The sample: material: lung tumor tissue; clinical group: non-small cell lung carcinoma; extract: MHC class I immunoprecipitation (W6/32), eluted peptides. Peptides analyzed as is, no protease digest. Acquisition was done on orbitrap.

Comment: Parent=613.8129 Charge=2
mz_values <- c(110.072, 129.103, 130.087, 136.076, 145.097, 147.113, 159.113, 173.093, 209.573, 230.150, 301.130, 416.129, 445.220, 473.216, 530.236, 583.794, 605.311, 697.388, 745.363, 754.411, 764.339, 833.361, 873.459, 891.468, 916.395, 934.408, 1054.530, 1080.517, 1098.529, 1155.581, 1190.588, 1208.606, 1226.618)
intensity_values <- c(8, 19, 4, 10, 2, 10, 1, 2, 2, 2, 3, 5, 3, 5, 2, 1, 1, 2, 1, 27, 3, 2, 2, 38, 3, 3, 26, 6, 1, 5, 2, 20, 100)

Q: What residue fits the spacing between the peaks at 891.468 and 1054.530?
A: Gap: 163.062 | Match: tyrosine (Y) | Residue mass: 163.063

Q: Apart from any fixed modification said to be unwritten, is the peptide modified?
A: None.

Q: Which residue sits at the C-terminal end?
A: K, that is, lysine.

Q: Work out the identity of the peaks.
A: y1 +K at 147.11, y6 at 697.39, y7 +G at 754.41, y8 +H at 891.47, y9 +Y at 1054.53, y10 +T at 1155.58, b2 +AT at 173.09, b4 +YH at 473.22, b5 +G at 530.24, b7 +SF at 764.34, b10 +STK at 1080.52, y1-H2O at 129.10, y1-NH3 at 130.09, y8-H2O at 873.46, b8-H2O at 833.36, b9-H2O at 934.41, a2 at 145.10, a4 at 445.22, prec at 1226.62, internal-TK at 230.15, internal-YH at 301.13, Imm-H at 110.07, Imm-Y at 136.08

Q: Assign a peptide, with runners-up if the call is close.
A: ATYHGSFSTKK
Confidence in the match: very strong
Alternatives: none

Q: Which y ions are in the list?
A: y1, y6, y7, y8, y9 and y10.

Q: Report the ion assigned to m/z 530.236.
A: m/z 530.236 corresponds to b5, i.e. the first 5 residues (ATYHG), charge 1+.

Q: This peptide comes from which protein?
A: Collagen alpha-3(VI) chain (COL6A3, P12111), residues 3068 to 3078.

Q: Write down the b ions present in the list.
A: b2, b4, b5, b7 and b10.